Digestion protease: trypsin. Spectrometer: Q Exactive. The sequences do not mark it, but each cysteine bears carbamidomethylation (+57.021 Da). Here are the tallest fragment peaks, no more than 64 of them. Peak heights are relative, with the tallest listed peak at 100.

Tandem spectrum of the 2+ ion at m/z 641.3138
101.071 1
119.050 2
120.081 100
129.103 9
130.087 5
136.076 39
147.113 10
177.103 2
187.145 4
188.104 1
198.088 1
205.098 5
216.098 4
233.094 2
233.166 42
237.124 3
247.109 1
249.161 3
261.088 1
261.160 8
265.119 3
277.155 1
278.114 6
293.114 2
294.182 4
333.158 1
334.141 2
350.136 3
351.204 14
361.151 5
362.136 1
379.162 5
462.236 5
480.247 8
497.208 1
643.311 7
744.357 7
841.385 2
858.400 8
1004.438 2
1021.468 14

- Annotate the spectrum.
  imm. F: 120.081
y1-H2O: 129.103
y1-NH3: 130.087
imm. Y: 136.076
y1: 147.113
internal GF-CO: 177.103
internal NT-CO: 188.104
internal NT-H2O: 198.088
internal GF: 205.098
internal NT: 216.098
a2: 233.166
internal TY-CO: 237.124
internal TY-H2O: 247.109
b2: 261.160
internal TY: 265.119
y2-NH3: 277.155
internal YN: 278.114
internal YE: 293.114
y2: 294.182
internal EGF: 334.141
internal YEG: 350.136
y3: 351.204
internal YNT-H2O: 361.151
internal YNT: 379.162
y4-H2O: 462.236
y4: 480.247
internal YEGF: 497.208
y5: 643.311
y6: 744.357
y7: 858.400
y8-NH3: 1004.438
y8: 1021.468

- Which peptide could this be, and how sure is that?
  FLYNTYEGFK
How sure: 99%

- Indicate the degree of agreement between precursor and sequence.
  Calc. m/z 641.3111, error +4.1 ppm.